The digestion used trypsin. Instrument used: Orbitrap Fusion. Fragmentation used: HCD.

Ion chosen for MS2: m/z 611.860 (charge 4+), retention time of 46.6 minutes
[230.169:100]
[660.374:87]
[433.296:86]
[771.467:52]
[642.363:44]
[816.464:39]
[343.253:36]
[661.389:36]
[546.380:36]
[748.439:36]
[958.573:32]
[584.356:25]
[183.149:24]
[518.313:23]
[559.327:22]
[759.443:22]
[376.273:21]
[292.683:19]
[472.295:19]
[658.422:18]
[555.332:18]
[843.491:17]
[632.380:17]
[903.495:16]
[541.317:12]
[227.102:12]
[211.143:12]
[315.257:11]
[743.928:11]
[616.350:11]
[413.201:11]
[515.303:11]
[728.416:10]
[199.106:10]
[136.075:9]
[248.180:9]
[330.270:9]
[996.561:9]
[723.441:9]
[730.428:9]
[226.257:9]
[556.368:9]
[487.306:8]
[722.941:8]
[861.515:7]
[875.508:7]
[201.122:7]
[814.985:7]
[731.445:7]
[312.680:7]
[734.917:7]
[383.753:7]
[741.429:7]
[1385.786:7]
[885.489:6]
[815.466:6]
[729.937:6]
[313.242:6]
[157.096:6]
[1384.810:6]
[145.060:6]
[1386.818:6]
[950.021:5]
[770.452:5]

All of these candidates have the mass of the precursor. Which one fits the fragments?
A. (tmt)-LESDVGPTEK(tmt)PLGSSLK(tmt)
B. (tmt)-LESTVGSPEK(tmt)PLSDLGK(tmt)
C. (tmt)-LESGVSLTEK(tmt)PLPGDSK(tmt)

Candidate B: (tmt)-LESTVGSPEK(tmt)PLSDLGK(tmt).

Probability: 99%
Labelled peaks:
| m/z | ion |
|---|---|
| 230.169 | whole tag |
| 660.374 | b_4 |
| 433.296 | y_2 |
| 771.467 | y_10++ |
| 642.363 | b_4-H2O |
| 816.464 | b_6 |
| 343.253 | b_1 |
| 546.380 | y_3 |
| 748.439 | y_5 |
| 958.573 | y_7 |
| 584.356 | int(PEK(tmt)) |
| 183.149 | int(PL-CO) |
| 559.327 | b_3 |
| 759.443 | b_5 |
| 376.273 | y_1 |
| 472.295 | b_2 |
| 658.422 | y_8++ |
| 843.491 | y_12++ |
| 632.380 | a_4 |
| 903.495 | b_7 |
| 541.317 | b_3-H2O |
| 227.102 | int(PE) |
| 211.143 | int(PL) |
| 315.257 | a_1 |
| 743.928 | b_10++ |
| 413.201 | int(PLSD) |
| 199.106 | int(PE-CO) |
| 723.441 | y_9++ M+1 |
| 730.428 | y_5-H2O |
| 487.306 | int(EK(tmt)) |
| 722.941 | y_9++ |
| 861.515 | y_6 |
| 201.122 | int(TV) |
| 814.985 | y_11++ |
| 731.445 | a_5 |
| 734.917 | b_10-H2O++ |
| 741.429 | b_5-H2O |
| 885.489 | b_7-H2O |
| 157.096 | int(VG) |
| 145.060 | int(GS) |
| 950.021 | b_14++ |